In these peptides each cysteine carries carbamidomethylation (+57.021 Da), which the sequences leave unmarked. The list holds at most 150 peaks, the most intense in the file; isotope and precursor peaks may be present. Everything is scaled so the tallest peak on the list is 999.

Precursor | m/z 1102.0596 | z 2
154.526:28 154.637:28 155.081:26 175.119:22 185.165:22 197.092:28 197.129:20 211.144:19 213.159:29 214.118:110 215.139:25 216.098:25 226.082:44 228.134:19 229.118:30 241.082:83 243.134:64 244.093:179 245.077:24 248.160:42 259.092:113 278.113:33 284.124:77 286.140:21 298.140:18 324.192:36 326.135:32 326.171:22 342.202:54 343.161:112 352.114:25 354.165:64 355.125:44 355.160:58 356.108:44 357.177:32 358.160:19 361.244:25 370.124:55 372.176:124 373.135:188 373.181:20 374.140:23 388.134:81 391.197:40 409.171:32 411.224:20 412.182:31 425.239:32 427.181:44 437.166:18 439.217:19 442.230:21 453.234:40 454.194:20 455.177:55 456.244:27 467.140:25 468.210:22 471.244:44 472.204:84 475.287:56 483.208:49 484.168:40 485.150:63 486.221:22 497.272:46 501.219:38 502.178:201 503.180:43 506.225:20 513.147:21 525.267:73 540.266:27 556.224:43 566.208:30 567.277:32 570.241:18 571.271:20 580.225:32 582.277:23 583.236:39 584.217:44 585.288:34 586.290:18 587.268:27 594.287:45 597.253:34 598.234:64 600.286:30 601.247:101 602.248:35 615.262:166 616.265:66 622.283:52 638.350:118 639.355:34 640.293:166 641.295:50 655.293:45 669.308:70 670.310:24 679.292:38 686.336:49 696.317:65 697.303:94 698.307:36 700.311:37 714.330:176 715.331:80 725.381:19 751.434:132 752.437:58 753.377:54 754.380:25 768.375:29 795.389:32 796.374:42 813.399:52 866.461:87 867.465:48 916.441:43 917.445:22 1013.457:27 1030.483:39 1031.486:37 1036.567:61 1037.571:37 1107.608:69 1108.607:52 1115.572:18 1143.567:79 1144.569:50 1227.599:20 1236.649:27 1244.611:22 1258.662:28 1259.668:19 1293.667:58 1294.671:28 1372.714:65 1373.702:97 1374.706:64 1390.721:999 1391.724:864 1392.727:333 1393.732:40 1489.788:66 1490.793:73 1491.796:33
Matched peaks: y2 = 248.160; y3 = 361.244; y4 = 475.287; y5 = 638.350; y6 = 751.434; y7 = 866.461; y9 = 1036.567; y10 = 1107.608; y11 = 1236.649; y12 = 1293.667; y13 = 1390.721; y14 = 1489.788; b2 = 214.118; b3 = 343.161; b4 = 472.204; b5 = 601.247; b6 = 714.330; b7 = 813.399; y13-H2O = 1372.714; y13-NH3 = 1373.702; b2-NH3 = 197.092; b3-NH3 = 326.135; b4-H2O = 454.194; b4-NH3 = 455.177; b5-H2O = 583.236; b5-NH3 = 584.217; b6-H2O = 696.317; b6-NH3 = 697.303; b7-H2O = 795.389; b7-NH3 = 796.374; a6 = 686.336; internal PG = 155.081; internal LV-CO = 185.165; internal VP = 197.129; internal LV = 213.159; internal LT = 215.139; internal NE-CO = 216.098; internal NE-H2O = 226.082; internal NL = 228.134; internal ID = 229.118; internal EE-H2O = 241.082; internal EL = 243.134; internal NE = 244.093; internal EE = 259.092; internal YN = 278.113; internal PGE = 284.124; internal GID = 286.140; internal ELV-H2O = 324.192; internal ELV = 342.202; internal EEL-H2O = 354.165; internal NEE-H2O = 355.125; internal PGEA = 355.160; internal AGID = 357.177; internal EEE-H2O = 370.124; internal EEL = 372.176; internal NEE = 373.135; internal EEE = 388.134; internal IYN = 391.197; internal PGEAG = 412.182; internal EELV = 471.244; internal EEEL = 501.219; internal NEEE = 502.178; internal DIYN = 506.225; internal PGEAGI = 525.267; internal EEL isotope = 373.181; internal NEE isotope = 374.140; internal NEEE isotope = 503.180; b5 isotope = 602.248; y5 isotope = 639.355; b6-NH3 isotope = 698.307; b6 isotope = 715.331; y6 isotope = 752.437; y7 isotope = 867.465; y9 isotope = 1037.571; y10 isotope = 1108.607; y12 isotope = 1294.671; y13-NH3 isotope = 1374.706; y13 isotope = 1391.724; y13 2nd isotope = 1392.727; y13 3rd isotope = 1393.732; y14 isotope = 1490.793; y14 2nd isotope = 1491.796
Match: VNEEELVPGEAGIDIYNLTK
Match confidence: 99%
Chemical formula: C97H155N23O35
Mass error: -0.4 ppm
Explained intensity: 73%
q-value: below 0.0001
Source protein: DNA-directed RNA polymerase subunit beta (rpoB, B6ENR3)
Protein's organism: Aliivibrio salmonicida
Observed mass: 2202.105 Da
Stretches of unproven order: V1-N2, G12-I13, T19-K20

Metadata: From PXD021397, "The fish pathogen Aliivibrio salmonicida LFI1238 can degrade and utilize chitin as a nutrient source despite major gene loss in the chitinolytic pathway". Sample origin: Aliivibrio salmonicida LFI1238. Recorded for this sample: strain: LFI1238; medium: minimal medium with 1% beta-chitin as sole carbon source; time: mid-exponential phase. Peptides were produced with trypsin as the protease. The instrument was Q Exactive, and the fragmentation method was HCD.